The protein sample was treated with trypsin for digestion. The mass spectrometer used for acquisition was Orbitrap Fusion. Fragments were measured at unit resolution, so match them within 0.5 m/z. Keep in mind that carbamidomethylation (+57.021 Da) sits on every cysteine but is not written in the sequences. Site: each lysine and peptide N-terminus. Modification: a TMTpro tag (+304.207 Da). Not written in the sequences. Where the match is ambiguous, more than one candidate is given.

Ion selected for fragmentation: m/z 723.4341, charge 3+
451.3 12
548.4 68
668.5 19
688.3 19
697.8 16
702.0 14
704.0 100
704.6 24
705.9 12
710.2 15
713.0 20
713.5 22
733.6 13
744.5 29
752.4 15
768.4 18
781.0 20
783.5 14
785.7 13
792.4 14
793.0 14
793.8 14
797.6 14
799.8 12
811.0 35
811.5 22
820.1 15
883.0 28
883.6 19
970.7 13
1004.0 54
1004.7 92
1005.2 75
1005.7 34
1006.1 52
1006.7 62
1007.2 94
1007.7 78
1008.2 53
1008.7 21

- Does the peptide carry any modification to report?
  No, nothing to report.

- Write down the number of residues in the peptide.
  13 residues in total.

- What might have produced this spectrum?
  VNWERPQPLPVPK (almost certain)

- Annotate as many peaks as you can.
    451.3 y1
  548.4 y2
  668.5 y9++
  713.0 b9++
  744.5 y4
  811.0 b11++
  883.0 y12++

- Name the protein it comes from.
  Lymphocyte antigen 6 complex locus protein G5c (LY6G5C, Q863H0), residues 46 to 58 (not unique: other genes encoding it, 1).

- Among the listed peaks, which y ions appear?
  y1, y2, y4, y9 and y12.